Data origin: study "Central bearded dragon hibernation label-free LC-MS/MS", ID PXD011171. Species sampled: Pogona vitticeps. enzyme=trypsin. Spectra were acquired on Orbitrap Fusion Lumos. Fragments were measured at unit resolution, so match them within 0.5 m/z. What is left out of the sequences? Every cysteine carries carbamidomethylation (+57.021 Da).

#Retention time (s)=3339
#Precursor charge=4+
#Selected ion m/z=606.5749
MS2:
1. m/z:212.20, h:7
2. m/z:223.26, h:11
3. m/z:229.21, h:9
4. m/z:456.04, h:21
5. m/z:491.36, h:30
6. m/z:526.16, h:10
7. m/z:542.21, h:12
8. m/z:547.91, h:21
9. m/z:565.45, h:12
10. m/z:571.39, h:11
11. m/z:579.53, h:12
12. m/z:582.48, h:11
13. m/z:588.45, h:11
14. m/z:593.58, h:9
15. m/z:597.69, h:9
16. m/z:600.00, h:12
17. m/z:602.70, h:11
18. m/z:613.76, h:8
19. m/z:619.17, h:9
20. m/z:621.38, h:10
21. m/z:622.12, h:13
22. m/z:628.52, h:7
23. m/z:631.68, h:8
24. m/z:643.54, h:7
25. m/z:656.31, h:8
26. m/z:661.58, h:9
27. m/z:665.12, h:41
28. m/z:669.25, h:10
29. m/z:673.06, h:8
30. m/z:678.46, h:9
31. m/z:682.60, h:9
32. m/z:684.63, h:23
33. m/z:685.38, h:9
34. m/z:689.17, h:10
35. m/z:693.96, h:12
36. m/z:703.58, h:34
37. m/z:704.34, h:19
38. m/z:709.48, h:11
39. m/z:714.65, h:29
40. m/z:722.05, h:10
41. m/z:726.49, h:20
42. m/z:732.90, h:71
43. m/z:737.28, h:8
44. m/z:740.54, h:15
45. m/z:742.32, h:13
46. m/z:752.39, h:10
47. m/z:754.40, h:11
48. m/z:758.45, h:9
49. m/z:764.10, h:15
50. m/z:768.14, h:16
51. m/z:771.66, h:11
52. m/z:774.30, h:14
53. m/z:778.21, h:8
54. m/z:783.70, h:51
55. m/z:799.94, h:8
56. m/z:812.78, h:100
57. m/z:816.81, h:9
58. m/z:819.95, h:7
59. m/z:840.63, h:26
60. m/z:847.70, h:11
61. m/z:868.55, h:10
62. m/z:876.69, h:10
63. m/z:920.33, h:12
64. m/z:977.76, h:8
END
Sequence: NNSGPDSKPVVSFIAGVTAPPGRR, very strong
Bonds covered: 13 of 23 | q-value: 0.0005 | Source protein: Succinate--CoA ligase [ADP/GDP-forming] subunit alpha, mitochondrial (SUCLG1, A0A6J0VF83) | Observed mass: 2422.270 Da | Order taken from the database: G4-P5, F13-I14, A15-V17, T18-A19, P20-R24
Fragment assignments: y5 582.48, y7 754.40, y10 2+ 491.36, y12 2+ 621.38, y13 2+ 665.12, y14 2+ 714.65, y15 2+ 764.10, y16 2+ 812.78, y17 2+ 876.69, y18 2+ 920.33, y19 2+ 977.76, y21 3+ 703.58, y22 3+ 732.90, b2 229.21, b14 2+ 722.05, b2-NH3 212.20